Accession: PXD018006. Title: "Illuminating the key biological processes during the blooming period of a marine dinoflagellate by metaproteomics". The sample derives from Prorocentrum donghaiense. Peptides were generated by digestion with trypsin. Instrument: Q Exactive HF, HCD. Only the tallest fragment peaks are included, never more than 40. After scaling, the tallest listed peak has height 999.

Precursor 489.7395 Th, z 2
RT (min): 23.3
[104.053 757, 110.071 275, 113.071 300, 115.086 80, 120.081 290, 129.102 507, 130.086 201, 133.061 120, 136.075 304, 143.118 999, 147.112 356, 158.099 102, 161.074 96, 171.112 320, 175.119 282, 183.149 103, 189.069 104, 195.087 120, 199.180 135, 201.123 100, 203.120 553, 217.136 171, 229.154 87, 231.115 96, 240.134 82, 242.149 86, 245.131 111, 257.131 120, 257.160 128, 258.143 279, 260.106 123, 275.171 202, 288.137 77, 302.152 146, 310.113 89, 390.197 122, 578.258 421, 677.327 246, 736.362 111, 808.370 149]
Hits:
- GIMVGMDQK	almost certain, 99%
PTMs: none; Formula: C40H71N11O13S2; Calculated monoisotopic mass: 977.4674 Da; Error: -3.0 ppm; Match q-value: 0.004; Residues whose order the peaks leave open: G1-I2, G5-M6
Explained peaks: 143.118 is a2; 104.053 is Imm-M; 203.120 is int. MV-CO; 129.102 is y1-H2O; 578.258 is y5; 147.112 is y1; 171.112 is b2; 258.143 is y2-NH3; 677.327 is y6; 275.171 is y2; 130.086 is y1-NH3; 217.136 is int. IM-CO; 808.370 is y7; 302.152 is b3; 257.160 is y2-H2O; 390.197 is y3; 245.131 is int. IM; 189.069 is int. GM; 161.074 is int. GM-CO; 231.115 is int. MV; 288.137 is int. MVG